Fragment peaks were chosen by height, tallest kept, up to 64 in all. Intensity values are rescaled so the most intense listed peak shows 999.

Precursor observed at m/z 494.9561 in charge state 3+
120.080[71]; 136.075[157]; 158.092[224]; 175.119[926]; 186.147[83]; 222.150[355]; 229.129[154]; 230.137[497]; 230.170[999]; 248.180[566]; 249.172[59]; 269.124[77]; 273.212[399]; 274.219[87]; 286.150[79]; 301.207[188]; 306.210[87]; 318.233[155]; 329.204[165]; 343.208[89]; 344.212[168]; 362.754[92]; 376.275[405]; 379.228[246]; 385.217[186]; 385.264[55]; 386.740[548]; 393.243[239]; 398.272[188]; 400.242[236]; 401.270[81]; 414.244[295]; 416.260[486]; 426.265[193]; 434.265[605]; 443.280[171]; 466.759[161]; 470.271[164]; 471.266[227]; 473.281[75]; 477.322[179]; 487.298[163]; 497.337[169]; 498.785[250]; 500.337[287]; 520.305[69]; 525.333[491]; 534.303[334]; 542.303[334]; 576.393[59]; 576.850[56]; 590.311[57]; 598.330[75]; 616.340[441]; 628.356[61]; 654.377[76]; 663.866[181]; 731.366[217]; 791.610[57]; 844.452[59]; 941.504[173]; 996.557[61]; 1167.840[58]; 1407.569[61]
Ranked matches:
1. [TMT6plex]-GRVPLDEALQR 99%
Formula: C61[13C]4H112N19[15N]O19
Precursor mass error: -3.5 ppm
Cleavages seen: 8 of 10
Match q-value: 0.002
Protein's organism: Homo sapiens
Precursor neutral mass: 1481.846 Da
Residues whose order the peaks leave open: G1-R2, L9-Q10
Peaks accounted for: intact tag = 230.170, y1 = 175.119, b6^2+ = 434.265, b3-NH3 = 525.333, y3 = 416.260, y5 = 616.340, b2^2+ = 222.150, b8^2+ = 534.303, b7^2+ = 498.785, y1-NH3 = 158.092, y6 = 731.366, b2-NH3 = 426.265, y8 = 941.504, y4-NH3 = 470.271, y4 = 487.298, y2-NH3 = 286.150, y5-H2O = 598.330, b7 = 996.557, y7 = 844.452

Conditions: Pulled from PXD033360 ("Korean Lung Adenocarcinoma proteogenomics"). The analysed material came from Homo sapiens. Proteogenomic study of lung adenocarcinoma in never-smokers lacking EGFR and ALK alterations, integrating genome, transcriptome and TMT-based proteome and phosphoproteome of tumors and adjacent normal tissue. Tumors were classified into proliferation, immune, angiogenesis and metabolism subgroups with distinct outcomes. Each run is one high-pH fraction of a TMT 10-plex set mixing several patients' samples. The proteins were cleaved with trypsin. Fragmentation by HCD; spectra measured on Q Exactive.